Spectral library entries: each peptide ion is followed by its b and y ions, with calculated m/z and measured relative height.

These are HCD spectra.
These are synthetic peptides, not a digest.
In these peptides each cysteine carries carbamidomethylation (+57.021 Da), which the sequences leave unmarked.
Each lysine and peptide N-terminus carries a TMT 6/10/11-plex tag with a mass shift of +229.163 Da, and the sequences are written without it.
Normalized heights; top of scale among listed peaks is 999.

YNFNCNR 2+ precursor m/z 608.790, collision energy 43
175.1190/729 y1,
289.1619/200 y2,
393.2336/519 b1,
449.1925/140 y3,
507.2765/999 b2,
563.2355/120 y4,
654.3448/400 b3,
710.3039/140 y5,
768.3878/340 b4,
824.3468/220 y6,
928.4185/30 b5

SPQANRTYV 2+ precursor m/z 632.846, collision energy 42
118.0863/30 y1,
281.1496/170 y2,
317.2022/999 b1,
382.1973/20 y3,
414.2550/20 b2,
442.2510/340 b6 2+,
492.7748/70 b7 2+,
538.2984/90 y4,
542.3136/549 b3,
574.3065/130 b8 2+,
613.3507/380 b4,
652.3413/80 y5,
723.3784/160 y6,
727.3936/230 b5,
851.4370/100 y7,
948.4897/789 y8

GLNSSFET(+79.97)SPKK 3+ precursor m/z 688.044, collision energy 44
287.1917/599 b1,
376.2757/999 y1,
400.2757/380 b2,
415.7968/350 y3 2+,
459.3128/460 y4 2+,
514.3187/619 b3,
601.3507/420 b4,
688.3827/669 b5,
733.5336/80 y2,
830.5864/200 y3,
835.4511/210 b6,
917.6184/90 y4,
964.4937/160 b7

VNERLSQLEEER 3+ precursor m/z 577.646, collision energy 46
175.1190/999 y1,
217.1057/30 y3 2+,
304.1616/619 y2,
329.2386/320 b1,
364.7163/120 b4 2+,
421.2583/10 b5 2+,
433.2041/160 y3,
443.2816/300 b2,
464.7743/70 b6 2+,
528.8036/150 b7 2+,
562.2467/90 y4,
572.3242/190 b3,
580.3069/20 y9 2+,
585.3456/30 b8 2+,
649.8669/50 b9 2+,
675.3308/90 y5,
714.3882/10 b10 2+,
778.9095/10 b11 2+,
803.3893/30 y6,
890.4214/110 y7,
928.5413/10 b6,
1003.5055/60 y8,
1056.6000/10 b7

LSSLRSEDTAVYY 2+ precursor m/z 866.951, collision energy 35
182.0812/90 y1,
343.2543/150 b1,
345.1445/240 y2,
430.2863/50 b2,
501.7927/110 b7 2+,
517.3184/60 b3,
559.3062/999 b8 2+,
609.8300/350 b9 2+,
630.4024/100 b4,
645.3486/709 b10 2+,
694.8828/470 b11 2+,
776.4144/130 b12 2+,
786.5035/20 b5,
1002.5781/20 b7,
1117.6051/130 b8,
1218.6527/30 b9,
1289.6898/90 b10,
1303.6165/20 y11,
1388.7583/40 b11,
1390.6486/30 y12

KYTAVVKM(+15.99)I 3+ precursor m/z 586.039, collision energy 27
279.1373/110 y2,
294.2177/180 b1 2+,
375.7494/270 b2 2+,
426.2732/609 b3 2+,
461.7917/500 b4 2+,
511.3260/999 b5 2+,
560.8602/799 b6 2+,
636.3952/370 y3,
735.4636/330 y4,
739.4891/160 b7 2+,
834.5320/120 y5,
905.5692/90 y6,
1006.6168/80 y7

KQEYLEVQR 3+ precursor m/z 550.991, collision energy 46
175.1190/769 y1,
294.2177/110 b1 2+,
303.1775/130 y2,
358.2470/150 b2 2+,
402.2459/280 y3,
422.7683/999 b3 2+,
504.2999/659 b4 2+,
531.2885/110 y4,
560.8420/280 b5 2+,
587.4281/60 b1,
625.3633/230 b6 2+,
644.3726/140 y5,
807.4359/230 y6,
844.5293/60 b3,
936.4785/90 y7,
1064.5371/130 y8